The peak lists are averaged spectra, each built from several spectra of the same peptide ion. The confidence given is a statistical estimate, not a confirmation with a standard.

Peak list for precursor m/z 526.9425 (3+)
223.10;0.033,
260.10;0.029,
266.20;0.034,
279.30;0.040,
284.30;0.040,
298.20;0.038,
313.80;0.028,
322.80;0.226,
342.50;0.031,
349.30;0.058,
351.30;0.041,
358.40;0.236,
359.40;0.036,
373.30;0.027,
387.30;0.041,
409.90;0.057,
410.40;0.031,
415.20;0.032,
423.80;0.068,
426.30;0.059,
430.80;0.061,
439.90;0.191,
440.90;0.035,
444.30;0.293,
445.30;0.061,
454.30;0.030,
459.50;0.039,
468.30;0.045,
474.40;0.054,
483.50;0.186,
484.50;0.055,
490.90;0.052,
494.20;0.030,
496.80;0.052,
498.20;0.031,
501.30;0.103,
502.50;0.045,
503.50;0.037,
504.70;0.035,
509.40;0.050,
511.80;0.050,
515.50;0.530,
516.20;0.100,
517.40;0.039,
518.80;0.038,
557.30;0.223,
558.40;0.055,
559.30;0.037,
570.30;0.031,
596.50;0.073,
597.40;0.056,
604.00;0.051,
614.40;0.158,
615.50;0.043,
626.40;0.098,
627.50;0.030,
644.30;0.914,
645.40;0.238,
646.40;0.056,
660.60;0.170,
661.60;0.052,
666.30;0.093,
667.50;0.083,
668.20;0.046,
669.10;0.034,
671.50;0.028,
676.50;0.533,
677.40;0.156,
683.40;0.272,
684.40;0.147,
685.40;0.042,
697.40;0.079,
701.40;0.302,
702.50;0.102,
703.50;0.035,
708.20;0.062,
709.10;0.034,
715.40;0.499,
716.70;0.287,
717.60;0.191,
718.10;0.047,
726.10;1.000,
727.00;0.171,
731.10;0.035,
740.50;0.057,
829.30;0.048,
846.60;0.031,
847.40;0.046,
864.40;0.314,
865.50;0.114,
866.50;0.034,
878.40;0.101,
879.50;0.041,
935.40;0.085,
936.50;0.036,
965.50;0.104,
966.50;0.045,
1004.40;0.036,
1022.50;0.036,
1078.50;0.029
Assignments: 444.30 y3, 557.30 y4, 644.30 y5, 715.40 y6, 358.40 y6++, 878.40 y7, 439.90 y7++, 965.50 y8, 483.50 y8++, 1078.50 y9, 676.50 y11++, 726.10 y12++, 501.30 b4, 614.40 b5, 701.40 b6, 864.40 b7, 935.40 b8, 468.30 b8++, 1022.50 b9, 511.80 b9++, 266.20 y2-H2O, 626.40 y5-H2O, 683.40 b6-H2O, 322.80 y5++ or y8+++, 445.30 y3 13C, 558.40 y4 13C, 615.50 b5 13C, 627.50 y5-H2O 13C, 645.40 y5 13C, 684.40 b6-H2O 13C, 702.50 b6 13C, 865.50 b7 13C, 879.50 y7 13C, 936.50 b8 13C, 966.50 y8 13C
What it could be: {"KVC[Carbamidomethyl]LLSYASLC[Carbamidomethyl]HK": "almost certain"}
Chemical formula: C69H115N19O19S2
Theoretical neutral mass: 1577.8058 Da
Intensity explained: 62%
Backbone bonds with an ion: 9 of 12
Protein: Vitellogenin-1 (VTG1, P87498)
Residues: 434-446
Protein's organism: Gallus gallus
Order not shown by the fragments: C3-L4, C11-K13

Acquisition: Sample: Gallus gallus. Tandem mass spectra were obtained by CID. Expect fragment mass errors of up to 0.5 m/z.